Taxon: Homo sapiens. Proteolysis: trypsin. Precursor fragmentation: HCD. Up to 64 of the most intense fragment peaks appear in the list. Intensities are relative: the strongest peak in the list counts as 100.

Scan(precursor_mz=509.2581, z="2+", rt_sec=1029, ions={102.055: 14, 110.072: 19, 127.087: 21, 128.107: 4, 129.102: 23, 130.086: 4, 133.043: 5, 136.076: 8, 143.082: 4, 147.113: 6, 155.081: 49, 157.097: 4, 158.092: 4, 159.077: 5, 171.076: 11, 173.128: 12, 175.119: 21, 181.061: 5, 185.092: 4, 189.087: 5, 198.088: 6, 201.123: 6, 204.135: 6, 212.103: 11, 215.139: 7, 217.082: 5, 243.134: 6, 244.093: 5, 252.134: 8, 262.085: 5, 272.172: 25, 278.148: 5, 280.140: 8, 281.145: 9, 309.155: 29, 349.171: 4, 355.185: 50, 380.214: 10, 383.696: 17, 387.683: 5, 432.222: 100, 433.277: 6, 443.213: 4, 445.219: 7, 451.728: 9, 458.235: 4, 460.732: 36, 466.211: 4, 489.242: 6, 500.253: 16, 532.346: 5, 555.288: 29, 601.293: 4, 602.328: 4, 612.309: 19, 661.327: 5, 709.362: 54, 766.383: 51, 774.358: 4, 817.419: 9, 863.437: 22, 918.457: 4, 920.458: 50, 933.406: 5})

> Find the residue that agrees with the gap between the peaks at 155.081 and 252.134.
The spacing comes out at 97.053. That corresponds to proline (P), residue mass 97.053.

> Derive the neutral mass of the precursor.
By the relation M = (m/z − 1.00728) × 2, M is 1016.502 Da.

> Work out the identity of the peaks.
mz,ion
175.119,y1 +R
458.235,y4 +GPE
555.288,y5 +P
278.148,y5++
612.309,y6 +G
709.362,y7 +P
355.185,y7++
766.383,y8 +G
383.696,y8++
863.437,y9 +P
432.222,y9++
920.458,y10 +G
460.732,y10++
155.081,b2 +PG
252.134,b3 +P
309.155,b4 +G
158.092,y1-NH3
451.728,y10-H2O++
445.219,b6-H2O
127.087,a2
500.253,prec-H2O++
212.103,int(GPG)
102.055,immonium E

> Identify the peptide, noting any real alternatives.
PGPGPGPGPER
ID confidence: very high
Close rivals: none

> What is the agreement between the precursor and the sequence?
Calculated m/z: 509.2592; error: -2.3 ppm.

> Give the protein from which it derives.
Diacylglycerol kinase theta (DGKQ, P52824), residues 37 to 47.